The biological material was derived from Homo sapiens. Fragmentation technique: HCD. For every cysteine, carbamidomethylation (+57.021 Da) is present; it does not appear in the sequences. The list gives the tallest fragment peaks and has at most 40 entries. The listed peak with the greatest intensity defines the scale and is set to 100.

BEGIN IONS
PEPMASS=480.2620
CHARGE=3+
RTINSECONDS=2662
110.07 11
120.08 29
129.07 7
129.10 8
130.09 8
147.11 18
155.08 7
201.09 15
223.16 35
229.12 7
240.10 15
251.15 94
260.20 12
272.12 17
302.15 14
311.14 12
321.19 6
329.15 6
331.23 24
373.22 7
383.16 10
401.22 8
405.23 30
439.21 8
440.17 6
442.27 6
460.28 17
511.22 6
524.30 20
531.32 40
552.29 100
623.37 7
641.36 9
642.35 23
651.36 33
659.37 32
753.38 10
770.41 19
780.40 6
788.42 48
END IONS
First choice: HLPGFVEQAEALK (prob. 0.99)
Modified residues: none
Chemical formula: C66H103N17O19
Precursor mass error: +1.8 ppm
Cleavages seen: 10 of 12
Precursor neutral mass: 1437.764 Da
Order taken from the database: H1-L2, P3-G4
Ions assigned: y1 (147.11) | y2 (260.20) | y3 (331.23) | y4 (460.28) | y5 (531.32) | y6 (659.37) | y7 (788.42) | b2 (251.15) | b4 (405.23) | b5 (552.29) | b6 (651.36) | b7 (780.40) | y1-H2O (129.10) | y1-NH3 (130.09) | y4-H2O (442.27) | y6-H2O (641.36) | y6-NH3 (642.35) | y6-H2O++ (321.19) | y7-H2O (770.41) | a2 (223.16) | a5 (524.30) | a6 (623.37) | internal PG (155.08) | internal AE (201.09) | internal VE (229.12) | internal AEA (272.12) | internal PGF (302.15) | internal EQA-H2O (311.14) | internal EQA (329.15) | internal PGFV (401.22) | imm. H (110.07) | imm. F (120.08)